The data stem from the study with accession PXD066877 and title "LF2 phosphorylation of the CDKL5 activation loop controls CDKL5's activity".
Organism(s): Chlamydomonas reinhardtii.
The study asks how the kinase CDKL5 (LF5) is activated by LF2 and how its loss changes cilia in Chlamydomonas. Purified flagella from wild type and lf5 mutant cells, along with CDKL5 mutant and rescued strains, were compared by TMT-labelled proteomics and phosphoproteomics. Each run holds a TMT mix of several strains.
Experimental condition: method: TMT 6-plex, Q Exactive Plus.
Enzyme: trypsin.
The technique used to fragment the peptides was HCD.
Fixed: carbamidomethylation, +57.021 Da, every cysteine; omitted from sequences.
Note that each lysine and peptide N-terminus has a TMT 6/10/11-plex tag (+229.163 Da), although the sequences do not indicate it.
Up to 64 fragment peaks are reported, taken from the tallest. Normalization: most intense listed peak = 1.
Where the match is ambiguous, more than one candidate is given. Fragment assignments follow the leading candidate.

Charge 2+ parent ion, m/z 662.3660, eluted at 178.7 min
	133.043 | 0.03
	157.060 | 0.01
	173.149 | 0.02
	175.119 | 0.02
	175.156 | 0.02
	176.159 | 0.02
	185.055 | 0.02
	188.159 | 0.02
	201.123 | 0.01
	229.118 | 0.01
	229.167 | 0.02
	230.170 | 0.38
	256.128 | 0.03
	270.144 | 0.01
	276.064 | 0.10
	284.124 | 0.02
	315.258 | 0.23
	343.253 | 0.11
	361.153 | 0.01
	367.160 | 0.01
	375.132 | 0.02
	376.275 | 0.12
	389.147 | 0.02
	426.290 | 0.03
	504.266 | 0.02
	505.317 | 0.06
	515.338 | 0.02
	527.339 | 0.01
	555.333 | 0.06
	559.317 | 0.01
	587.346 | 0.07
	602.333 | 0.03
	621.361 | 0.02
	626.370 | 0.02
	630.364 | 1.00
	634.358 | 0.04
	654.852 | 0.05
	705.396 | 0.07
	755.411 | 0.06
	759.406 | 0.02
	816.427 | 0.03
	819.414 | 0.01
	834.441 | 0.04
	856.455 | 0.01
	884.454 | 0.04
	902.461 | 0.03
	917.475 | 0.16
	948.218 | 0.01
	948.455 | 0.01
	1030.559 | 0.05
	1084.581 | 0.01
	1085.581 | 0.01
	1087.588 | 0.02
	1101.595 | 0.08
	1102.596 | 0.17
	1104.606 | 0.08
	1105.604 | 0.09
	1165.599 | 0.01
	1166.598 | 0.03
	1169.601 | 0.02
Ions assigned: 630.364: p-CH4SO++, 230.170: tag ion, 315.258: a1, 917.475: y6-CH4SO, 376.275: y1, 343.253: b1, 705.396: y4, 505.317: y2, 555.333: b3-CH4SO, 755.411: b5-CH4SO, 884.454: b6-CH4SO, 834.441: y5, 634.358: y3, 816.427: y5-H2O, 426.290: b2-CH4SO, 626.370: b4-CH4SO, 948.455: b6, 819.414: b5
What it could be:
- IM(ox)EAEEK | 99%
Formula: C51[13C]8H100N10[15N]2O19S
Precursor error: +1.3 ppm
Share of listed intensity explained: 66%
Bonds covered: 6 of 6
Protein match: Cilia- and flagella-associated protein 53 (CFAP53, A8IRJ7)
Order not fixed by the main ion series: none